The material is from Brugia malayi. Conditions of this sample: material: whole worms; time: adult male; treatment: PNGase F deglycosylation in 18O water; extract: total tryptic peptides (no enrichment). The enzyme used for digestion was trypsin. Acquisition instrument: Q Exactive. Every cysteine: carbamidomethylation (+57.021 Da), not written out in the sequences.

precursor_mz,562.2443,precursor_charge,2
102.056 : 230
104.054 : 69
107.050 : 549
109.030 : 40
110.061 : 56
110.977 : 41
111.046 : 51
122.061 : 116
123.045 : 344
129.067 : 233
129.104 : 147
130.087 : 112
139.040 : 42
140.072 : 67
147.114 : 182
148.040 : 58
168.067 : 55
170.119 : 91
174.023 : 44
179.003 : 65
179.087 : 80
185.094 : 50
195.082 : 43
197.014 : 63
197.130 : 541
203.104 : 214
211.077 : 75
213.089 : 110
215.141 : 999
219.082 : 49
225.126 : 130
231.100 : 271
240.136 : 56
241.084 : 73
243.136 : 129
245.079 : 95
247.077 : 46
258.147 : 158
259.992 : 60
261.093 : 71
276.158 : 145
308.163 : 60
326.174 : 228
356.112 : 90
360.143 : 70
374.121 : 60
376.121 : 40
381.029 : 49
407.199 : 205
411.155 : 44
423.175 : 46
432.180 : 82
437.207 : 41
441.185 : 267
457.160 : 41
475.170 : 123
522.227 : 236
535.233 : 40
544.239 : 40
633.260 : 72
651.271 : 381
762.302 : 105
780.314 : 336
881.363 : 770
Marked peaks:
m/z 147.11: y1 +K
m/z 276.16: y2 +E
m/z 407.20: y3 +M
m/z 522.23: y4 +D
m/z 651.27: y5 +E
m/z 780.31: y6 +E
m/z 881.36: y7 +T
m/z 441.19: y7(2+)
m/z 243.14: b2 +EI
m/z 129.10: y1-H2O
m/z 130.09: y1-NH3
m/z 258.15: y2-H2O
m/z 633.26: y5-H2O
m/z 762.30: y6-H2O
m/z 432.18: y7-H2O(2+)
m/z 225.13: b2-H2O
m/z 326.17: b3-H2O
m/z 102.06: a1
m/z 215.14: a2
m/z 203.10: int(TE-CO)
m/z 213.09: int(TE-H2O)
m/z 219.08: int(DM-CO)
m/z 231.10: int(TE)
m/z 245.08: int(ED)
m/z 247.08: int(DM)
m/z 261.09: int(ME)
m/z 356.11: int(EED-H2O)
m/z 360.14: int(TEE)
m/z 374.12: int(EED)
m/z 376.12: int(EDM)
m/z 475.17: int(TEED)
m/z 104.05: imm. M
Possible identities:
1. EITEEDMEK (99%)
Modifications: none; Formula: C45H74N10O21S; Calculated monoisotopic mass: 1122.4751 Da; Mass error: -0.9 ppm; Explained intensity: 66%; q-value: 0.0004; From protein: TPR_REGION domain-containing protein (Bma-hip-1, A0A4E9F4S3); Species: Brugia malayi; Neutral mass: 1122.474 Da; Order not fixed by the main ion series: E1-I2